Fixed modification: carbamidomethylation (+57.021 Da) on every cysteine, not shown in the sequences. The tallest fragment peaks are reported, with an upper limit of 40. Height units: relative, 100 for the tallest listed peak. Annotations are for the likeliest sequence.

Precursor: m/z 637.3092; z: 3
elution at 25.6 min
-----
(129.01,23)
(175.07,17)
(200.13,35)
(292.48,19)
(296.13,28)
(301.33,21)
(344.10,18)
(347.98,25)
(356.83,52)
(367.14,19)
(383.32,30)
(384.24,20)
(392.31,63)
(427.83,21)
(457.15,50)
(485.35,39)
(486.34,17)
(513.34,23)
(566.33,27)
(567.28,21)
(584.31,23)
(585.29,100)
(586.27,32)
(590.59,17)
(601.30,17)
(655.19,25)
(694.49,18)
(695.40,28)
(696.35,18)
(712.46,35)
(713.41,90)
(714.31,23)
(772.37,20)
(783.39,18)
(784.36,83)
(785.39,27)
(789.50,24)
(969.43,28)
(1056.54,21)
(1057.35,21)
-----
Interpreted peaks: 175.07 -> y1 +R, 772.37 -> y15++, 296.13 -> b3 +(pyro)-QAL, 367.14 -> b4 +A, 695.40 -> b7 +EAQ, 655.19 -> b14++, 584.31 -> y5-H2O, 585.29 -> y5-NH3, 712.46 -> y6-H2O, 783.39 -> y7-H2O, 784.36 -> y7-NH3, 969.43 -> y9-NH3, 586.27 -> y5-NH3 M+1, 785.39 -> y7-NH3 M+1
Call: (pyro)-QALAEAQAASGQAQQNGQR 90%
Modifications: cyclisation to pyroglutamate on the N-terminus; Formula: C76H124N28O30; Theoretical neutral mass: 1908.9038 Da; Share of listed intensity explained: 39%; Cleavages seen: 5 of 18; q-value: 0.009; From protein: Lipoprotein (N4G62_18015, A0ABU5LVH3); Location: 57-75; Precursor neutral mass: 1908.906 Da

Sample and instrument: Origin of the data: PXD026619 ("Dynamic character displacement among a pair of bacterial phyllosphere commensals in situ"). Organisms in this study: Rhizobium sp. Leaf68 and Sphingomonas sp. Leaf257. Protease used: trypsin. Fragmentation was carried out by HCD, with Orbitrap Fusion as the instrument. Low-resolution MS/MS; allow 0.5 m/z on fragment masses.